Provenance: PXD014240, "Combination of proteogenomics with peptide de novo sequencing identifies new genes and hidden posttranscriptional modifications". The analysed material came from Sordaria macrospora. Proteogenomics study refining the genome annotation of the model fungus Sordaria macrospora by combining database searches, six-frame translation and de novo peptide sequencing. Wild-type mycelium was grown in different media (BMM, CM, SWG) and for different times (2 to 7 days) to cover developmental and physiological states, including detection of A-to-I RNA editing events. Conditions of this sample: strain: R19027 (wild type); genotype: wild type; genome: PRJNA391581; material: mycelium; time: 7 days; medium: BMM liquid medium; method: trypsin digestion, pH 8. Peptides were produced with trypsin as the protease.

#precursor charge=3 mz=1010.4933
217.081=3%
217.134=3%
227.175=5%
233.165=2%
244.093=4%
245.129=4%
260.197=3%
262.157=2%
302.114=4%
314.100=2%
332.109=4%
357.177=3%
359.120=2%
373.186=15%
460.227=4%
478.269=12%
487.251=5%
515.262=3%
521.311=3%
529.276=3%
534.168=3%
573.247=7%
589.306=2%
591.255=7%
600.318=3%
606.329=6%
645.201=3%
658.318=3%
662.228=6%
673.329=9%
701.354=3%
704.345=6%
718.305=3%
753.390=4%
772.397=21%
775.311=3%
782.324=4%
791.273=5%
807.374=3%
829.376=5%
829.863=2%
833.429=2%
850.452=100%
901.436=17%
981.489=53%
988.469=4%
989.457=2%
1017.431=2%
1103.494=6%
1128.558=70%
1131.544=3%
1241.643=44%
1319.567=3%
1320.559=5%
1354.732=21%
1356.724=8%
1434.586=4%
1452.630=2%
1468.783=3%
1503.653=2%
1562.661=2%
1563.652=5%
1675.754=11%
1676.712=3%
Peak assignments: y2 +LK = 260.197, y4 +SM = 478.269, y5 +Q = 606.329, y6 +F = 753.390, y7 +P = 850.452, y8 +M = 981.489, y9 +F = 1128.558, y10 +L = 1241.643, y11 +L = 1354.732, b5 = 487.251, b6 +W = 673.329, b7 +V = 772.397, b8 +E = 901.436, b9 +S = 988.469, b10 +D = 1103.494, b12 +TD = 1319.567, b13 +D = 1434.586, b14 +Q = 1562.661, b15 +L = 1675.754, y5-NH3 = 589.306, y7-NH3 = 833.429, b15-H2O^2+ = 829.376, b15-NH3^2+ = 829.863, int(ES) = 217.081, int(PF-CO) = 217.134, int(LL) = 227.175, int(DQ) = 244.093, int(PF) = 245.129, int(DW) = 302.114, int(ESD-H2O) = 314.100, int(ESD) = 332.109, int(DQL) = 357.177, int(DDQ) = 359.120, int(PFQ) = 373.186, int(KDWV) = 529.276, int(PFQSM) = 591.255, int(PFQSML) = 704.345
Call: ATAKDWVESDTDDQLLLFMPFQSMLK
Confidence: near certain, 99%
Modified residues: none
Molecular formula: C136H209N31O43S2
Explained intensity: 83%
Bond coverage: 18 of 25
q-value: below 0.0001
Protein: PITH domain-containing protein (SMACR_05952, A0A8S8ZSY9)